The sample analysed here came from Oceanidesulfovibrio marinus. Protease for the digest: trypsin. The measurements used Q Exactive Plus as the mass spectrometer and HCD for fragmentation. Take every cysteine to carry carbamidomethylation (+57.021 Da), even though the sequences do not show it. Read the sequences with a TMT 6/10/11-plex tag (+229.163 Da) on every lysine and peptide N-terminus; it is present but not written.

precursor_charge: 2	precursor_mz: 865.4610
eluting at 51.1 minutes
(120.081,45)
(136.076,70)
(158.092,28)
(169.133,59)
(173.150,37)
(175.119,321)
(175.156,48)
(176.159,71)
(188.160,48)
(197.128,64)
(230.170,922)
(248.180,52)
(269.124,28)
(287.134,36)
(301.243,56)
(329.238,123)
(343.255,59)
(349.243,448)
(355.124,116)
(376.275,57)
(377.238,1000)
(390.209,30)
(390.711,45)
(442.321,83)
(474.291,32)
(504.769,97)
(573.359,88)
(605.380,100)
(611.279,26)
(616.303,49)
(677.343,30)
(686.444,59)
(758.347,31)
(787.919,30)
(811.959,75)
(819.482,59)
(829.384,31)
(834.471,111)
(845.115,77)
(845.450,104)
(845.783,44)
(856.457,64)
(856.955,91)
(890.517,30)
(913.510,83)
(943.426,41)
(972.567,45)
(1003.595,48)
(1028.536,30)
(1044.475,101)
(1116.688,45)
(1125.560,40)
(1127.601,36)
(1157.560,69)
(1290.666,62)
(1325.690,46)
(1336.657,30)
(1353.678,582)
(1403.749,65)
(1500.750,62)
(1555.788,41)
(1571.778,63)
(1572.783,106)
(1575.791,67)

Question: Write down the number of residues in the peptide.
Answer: A total of 13 residues.

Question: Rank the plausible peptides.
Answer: FPVLTNAFGSYER (99%)

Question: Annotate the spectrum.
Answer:
y1 175.119
y5 611.279
y6 758.347
y7 829.384
y8 943.426
y9 1044.475
y10 1157.560
y12 1353.678
y12²⁺ 677.343
b1 377.238
b2 474.291
b3 573.359
b4 686.444
b7 972.567
b12 1555.788
y1-NH3 158.092
y2-NH3 287.134
y12-NH3 1336.657
a1 349.243
p-H2O²⁺ 856.457
int PV-CO 169.133
int PV 197.128
imm(F) 120.081
imm(Y) 136.076
cleaved tag 230.170
p-H2O²⁺ 13C 856.955

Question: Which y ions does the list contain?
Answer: y1, y5, y6, y7, y8, y9, y10 and y12.

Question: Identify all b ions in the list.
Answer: b1, b2, b3, b4, b7 and b12.